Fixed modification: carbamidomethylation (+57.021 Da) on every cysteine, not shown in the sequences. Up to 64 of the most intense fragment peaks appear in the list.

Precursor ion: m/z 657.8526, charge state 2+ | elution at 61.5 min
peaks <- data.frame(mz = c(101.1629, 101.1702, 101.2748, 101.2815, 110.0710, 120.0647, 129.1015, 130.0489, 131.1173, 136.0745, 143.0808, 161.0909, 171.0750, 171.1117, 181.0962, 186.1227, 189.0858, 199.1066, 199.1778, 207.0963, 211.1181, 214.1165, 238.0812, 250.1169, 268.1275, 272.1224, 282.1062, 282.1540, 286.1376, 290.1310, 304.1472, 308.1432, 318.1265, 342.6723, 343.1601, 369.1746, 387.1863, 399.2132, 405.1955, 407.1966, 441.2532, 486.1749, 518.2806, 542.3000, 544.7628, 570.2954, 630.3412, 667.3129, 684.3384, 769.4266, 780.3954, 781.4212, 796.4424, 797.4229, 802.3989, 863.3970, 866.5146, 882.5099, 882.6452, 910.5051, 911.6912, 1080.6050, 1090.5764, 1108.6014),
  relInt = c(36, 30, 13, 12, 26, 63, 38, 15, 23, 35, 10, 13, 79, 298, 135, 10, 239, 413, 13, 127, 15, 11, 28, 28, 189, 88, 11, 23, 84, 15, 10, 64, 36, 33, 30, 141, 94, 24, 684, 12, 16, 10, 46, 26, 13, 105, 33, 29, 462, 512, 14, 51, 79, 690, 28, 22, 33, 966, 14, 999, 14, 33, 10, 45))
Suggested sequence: ARAAAENIIPTST [secure, 99%]
Modifications: none
Mass error: -2.5 ppm
Matched intensity: 88%
Bond coverage: 8 of 12
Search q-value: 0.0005
Source protein: Glyceraldehyde-3-phosphate dehydrogenase 1 (gapA, P09124)
Protein positions: 198-210
Measured neutral mass: 1313.691 Da
Specificity: one end was not made by the enzyme
Order not shown by the fragments: A1-A5
Assignments: 120.06 -> y1 | 143.08 -> internal AA | 171.11 -> internal PT-28 | 181.10 -> internal PT-18 | 189.09 -> y2-18 | 199.11 -> internal PT | 207.10 -> y2 | 211.12 -> b2-17 | 214.12 -> internal AAA | 268.13 -> internal PTS-18 | 272.12 -> internal AAE | 282.15 -> b3-17 | 286.14 -> internal PTS | 290.13 -> y3-18 | 308.14 -> y3 | 342.67 -> b7^2 | 343.16 -> internal AAAE | 387.19 -> y4-18 | 399.21 -> b8^2 | 405.20 -> y4 | 441.25 -> b5 | 518.28 -> y5 | 542.30 -> a6 | 570.30 -> b6 | 667.31 -> b7-17 | 684.34 -> b7 | 769.43 -> a8 | 780.40 -> b8-17 | 797.42 -> b8 | 882.51 -> a9 | 910.51 -> b9 | 1080.61 -> a11 | 1108.60 -> b11

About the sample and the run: The sample comes from Bacillus subtilis subsp. subtilis str. 168. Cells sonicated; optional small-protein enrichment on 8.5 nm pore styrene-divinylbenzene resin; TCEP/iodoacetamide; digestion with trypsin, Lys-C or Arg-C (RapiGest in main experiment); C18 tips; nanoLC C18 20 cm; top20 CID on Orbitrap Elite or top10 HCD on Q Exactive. Sample details: strain: 168 trp+; material: cells (intracellular proteins); extract: Lys-C digest; method: Q Exactive, HCD. The peptides come from proteins digested with trypsin. Precursor fragmentation: HCD.